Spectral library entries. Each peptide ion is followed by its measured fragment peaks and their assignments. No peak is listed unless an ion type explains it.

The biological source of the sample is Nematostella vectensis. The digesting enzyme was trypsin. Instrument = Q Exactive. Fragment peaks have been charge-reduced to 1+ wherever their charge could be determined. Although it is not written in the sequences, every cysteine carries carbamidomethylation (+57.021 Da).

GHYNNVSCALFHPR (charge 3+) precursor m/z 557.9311
-----
120.081 186 (imm F)
133.043 226 (imm C(cam))
136.076 133 (imm Y)
167.093 192 (a2)
175.119 226 (y1)
195.088 711 (b2)
205.119 94 (y3++)
255.145 89 (y2-NH3)
272.172 685 (y2)
278.113 120 (internal YN)
278.652 43 (y4++)
319.107 54 (internal SCA)
358.151 126 (b3)
392.157 92 (internal YNN)
409.230 395 (y3)
556.299 999 (y4)
569.213 98 (b5-NH3)
586.237 542 (b5)
657.312 208 (a6)
669.381 487 (y5)
685.304 344 (b6)
740.420 579 (y6)
754.323 52 (b7-H2O)
772.340 143 (b7)
900.450 433 (y7)
987.484 688 (y8)
1003.398 114 (b9)
-----
Confidence: confident

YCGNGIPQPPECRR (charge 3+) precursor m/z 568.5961
-----
133.043 42 (imm C(cam))
136.076 361 (imm Y)
175.119 50 (y1)
226.118 78 (internal PQ)
229.093 25 (internal GNG)
296.107 32 (a2)
324.104 86 (b2)
797.367 42 (y6-NH3)
814.401 113 (y6)
1022.480 58 (y8-NH3)
1039.510 493 (y8)
1152.599 44 (y9)
1209.616 206 (y10)
1323.653 143 (y11)
1363.651 110 (y12-NH3)
1380.678 999 (y12)
1523.685 59 (y13-NH3)
1540.708 218 (y13)
-----
Confidence: confident

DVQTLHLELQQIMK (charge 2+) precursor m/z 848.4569
-----
129.102 221 (y1-H2O)
130.086 135 (y1-NH3)
147.113 150 (y1)
187.107 148 (a2)
215.103 86 (b2)
242.150 101 (internal LQ)
278.153 214 (y2)
343.161 105 (b3)
391.237 67 (y3)
426.198 183 (b4-H2O)
444.209 138 (b4)
519.299 63 (y4)
539.282 89 (b5-H2O)
694.352 135 (b6)
760.441 67 (y6)
807.438 90 (b7)
889.479 112 (y7)
936.477 150 (b8)
1002.567 208 (y8)
1049.565 161 (b9)
1139.624 508 (y9)
1177.621 170 (b10)
1305.682 179 (b11)
1353.755 92 (y11)
1418.771 60 (b12)
1464.795 115 (y12-NH3)
1481.817 62 (y12)
1580.871 83 (y13)
1695.907 999 (prec)
-----
Confidence: confident